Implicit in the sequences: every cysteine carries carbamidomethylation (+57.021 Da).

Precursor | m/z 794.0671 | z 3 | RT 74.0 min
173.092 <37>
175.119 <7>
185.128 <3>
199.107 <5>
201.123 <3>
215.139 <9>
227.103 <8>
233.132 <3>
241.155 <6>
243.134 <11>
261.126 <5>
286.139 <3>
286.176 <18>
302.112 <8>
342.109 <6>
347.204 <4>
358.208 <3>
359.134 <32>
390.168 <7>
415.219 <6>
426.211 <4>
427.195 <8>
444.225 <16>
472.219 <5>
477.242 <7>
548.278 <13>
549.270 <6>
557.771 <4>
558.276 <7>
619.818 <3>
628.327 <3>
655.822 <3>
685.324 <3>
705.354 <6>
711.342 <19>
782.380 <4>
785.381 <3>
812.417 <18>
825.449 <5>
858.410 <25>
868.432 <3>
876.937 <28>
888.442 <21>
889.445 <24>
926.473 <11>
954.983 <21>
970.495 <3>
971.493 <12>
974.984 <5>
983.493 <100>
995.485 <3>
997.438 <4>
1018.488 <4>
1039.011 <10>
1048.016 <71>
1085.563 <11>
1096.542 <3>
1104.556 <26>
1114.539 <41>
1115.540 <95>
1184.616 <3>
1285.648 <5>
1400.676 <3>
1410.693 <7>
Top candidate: none found
Precursor neutral mass: 2379.179 Da

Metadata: Source species: Methylocystis hydrogenophila. Conditions of this sample: strain: SC2; material: cells. The peptides come from proteins digested with trypsin. Spectrometer: Q Exactive.